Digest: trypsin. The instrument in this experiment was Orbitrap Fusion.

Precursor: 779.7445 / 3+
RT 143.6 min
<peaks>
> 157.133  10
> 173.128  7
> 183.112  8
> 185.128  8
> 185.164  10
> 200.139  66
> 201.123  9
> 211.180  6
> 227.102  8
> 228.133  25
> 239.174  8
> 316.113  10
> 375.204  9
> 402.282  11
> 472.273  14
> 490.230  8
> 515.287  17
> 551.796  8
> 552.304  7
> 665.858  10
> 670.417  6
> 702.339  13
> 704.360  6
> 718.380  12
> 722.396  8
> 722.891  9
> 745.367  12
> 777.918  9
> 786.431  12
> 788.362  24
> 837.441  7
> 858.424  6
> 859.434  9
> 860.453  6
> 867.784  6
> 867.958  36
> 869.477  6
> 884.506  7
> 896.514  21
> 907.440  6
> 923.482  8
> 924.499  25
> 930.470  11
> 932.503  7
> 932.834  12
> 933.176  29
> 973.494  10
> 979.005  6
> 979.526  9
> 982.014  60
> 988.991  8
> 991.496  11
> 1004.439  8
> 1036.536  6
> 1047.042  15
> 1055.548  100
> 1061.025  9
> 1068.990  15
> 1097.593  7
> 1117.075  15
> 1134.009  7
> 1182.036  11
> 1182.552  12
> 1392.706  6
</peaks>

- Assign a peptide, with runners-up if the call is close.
  NLFDIYQIIDRLDSNDRVK (99%)

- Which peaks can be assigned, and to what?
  {"200.139": "a2", "228.133": "b2", "375.204": "b3", "402.282": "y3", "490.230": "b4", "551.796": "y9(2+)", "665.858": "y11(2+)", "718.380": "y6", "722.396": "y12(2+)", "777.918": "y13-NH3(2+)", "786.431": "y13(2+)", "859.434": "y14-NH3(2+)", "867.958": "y14(2+)", "924.499": "y15(2+)", "973.494": "y16-NH3(2+)", "982.014": "y16(2+)", "1047.042": "y17-NH3(2+)", "1055.548": "y17(2+)"}

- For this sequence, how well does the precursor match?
  Referenced to the computed m/z of 779.7448, the error is -0.3 ppm.

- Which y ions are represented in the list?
  y3, y6, y9, y11, y12, y13, y14, y15, y16 and y17.